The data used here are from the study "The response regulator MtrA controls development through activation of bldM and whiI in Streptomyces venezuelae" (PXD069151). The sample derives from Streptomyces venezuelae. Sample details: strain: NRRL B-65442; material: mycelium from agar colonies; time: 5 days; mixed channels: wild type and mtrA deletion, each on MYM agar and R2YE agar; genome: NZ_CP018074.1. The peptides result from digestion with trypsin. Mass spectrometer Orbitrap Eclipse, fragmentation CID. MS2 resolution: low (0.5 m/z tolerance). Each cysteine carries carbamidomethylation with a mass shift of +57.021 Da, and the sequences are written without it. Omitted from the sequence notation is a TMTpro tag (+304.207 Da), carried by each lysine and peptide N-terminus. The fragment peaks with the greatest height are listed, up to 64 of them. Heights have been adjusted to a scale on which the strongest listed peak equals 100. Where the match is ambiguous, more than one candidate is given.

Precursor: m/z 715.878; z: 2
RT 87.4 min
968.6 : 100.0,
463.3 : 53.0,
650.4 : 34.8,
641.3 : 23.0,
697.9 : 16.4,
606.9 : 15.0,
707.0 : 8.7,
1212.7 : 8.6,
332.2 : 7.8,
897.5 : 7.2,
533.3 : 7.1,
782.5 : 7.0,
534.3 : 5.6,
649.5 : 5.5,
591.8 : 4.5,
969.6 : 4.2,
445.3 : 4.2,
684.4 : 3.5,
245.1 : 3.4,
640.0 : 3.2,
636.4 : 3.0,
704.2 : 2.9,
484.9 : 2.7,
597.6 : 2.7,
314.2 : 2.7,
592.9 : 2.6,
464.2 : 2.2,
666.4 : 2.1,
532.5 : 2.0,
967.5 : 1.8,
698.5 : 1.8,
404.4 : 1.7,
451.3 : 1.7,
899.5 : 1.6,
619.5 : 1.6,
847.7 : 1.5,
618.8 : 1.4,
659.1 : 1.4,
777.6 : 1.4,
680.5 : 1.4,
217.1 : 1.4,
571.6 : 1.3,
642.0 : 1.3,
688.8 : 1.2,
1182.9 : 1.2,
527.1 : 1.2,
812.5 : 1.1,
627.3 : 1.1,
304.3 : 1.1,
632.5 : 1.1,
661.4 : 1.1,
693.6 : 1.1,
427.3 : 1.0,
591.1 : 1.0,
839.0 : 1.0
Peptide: VQSYDAPFSL (almost certain, 99%)
Modified residues: only the fixed ones
Elemental formula: C60[13C]7H100N12[15N]2O20
Bonds covered: 4 of 9
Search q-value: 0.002
Species: Streptomyces venezuelae
Order taken from the database: V1-Y4, P7-F8, S9-L10
Explained peaks: 445.3 is y4-H2O | 463.3 is y4 | 464.2 is y4 iso1 | 649.5 is y6 | 707.0 is precursor-H2O++ | 782.5 is b4 | 897.5 is b5 | 968.6 is b6 | 969.6 is b6 iso1 | 1212.7 is b8